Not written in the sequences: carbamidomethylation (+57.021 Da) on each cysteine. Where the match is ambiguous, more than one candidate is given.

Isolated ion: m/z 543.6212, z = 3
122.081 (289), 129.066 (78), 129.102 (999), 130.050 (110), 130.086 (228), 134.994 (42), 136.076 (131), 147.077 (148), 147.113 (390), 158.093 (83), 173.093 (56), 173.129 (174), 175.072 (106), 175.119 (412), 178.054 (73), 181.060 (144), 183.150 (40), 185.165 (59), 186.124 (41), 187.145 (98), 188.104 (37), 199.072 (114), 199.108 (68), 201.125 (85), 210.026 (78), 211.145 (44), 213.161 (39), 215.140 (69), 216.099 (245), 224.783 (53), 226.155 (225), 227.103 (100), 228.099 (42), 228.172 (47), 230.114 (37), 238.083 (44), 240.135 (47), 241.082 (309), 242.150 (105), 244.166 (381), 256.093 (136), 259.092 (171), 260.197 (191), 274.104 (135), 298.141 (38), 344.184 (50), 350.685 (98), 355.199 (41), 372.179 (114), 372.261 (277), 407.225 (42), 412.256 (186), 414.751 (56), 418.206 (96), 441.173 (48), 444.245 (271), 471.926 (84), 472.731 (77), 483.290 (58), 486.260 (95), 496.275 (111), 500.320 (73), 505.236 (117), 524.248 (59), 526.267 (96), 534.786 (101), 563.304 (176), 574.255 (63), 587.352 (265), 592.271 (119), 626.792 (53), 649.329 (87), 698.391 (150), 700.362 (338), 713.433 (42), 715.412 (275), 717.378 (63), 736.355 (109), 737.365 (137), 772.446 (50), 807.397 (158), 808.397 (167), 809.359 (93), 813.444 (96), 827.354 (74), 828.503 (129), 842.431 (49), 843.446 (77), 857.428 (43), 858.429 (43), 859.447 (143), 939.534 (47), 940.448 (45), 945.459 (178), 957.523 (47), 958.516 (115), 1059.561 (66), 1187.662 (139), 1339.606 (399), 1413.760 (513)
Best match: SQPEKTADSIKPAEK, 99%
Modified residues: none
Theoretical neutral mass: 1627.8417 Da
Intensity explained: 25%
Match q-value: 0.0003
Protein: ATP-dependent RNA helicase DBP5 (DBP5, P20449)
Organism: Saccharomyces cerevisiae
Identified fragments: 129.102: y1-H2O, 130.086: y1-NH3, 147.113: y1, 188.104: a2, 199.072: b2-NH3, 216.099: b2, 444.245: y4, 471.926: y13+++, 772.446: y7, 958.516: y9, 1059.561: y10, 1187.662: y11, 1413.760: y13

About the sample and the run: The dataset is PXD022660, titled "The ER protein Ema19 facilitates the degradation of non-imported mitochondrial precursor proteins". Species in the dataset: Chlamydomonas reinhardtii and Saccharomyces cerevisiae. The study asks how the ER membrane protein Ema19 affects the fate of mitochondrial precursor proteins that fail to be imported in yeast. Experimental condition: material: cell lysate; medium: full medium with 2% glucose; extract: GFP-Trap co-immunoprecipitation, on-bead tryptic digest. Proteolytic enzyme: trypsin. The instrument used was Q Exactive HF. Fragment m/z values are singly charged equivalents where a charge could be assigned, and as recorded otherwise.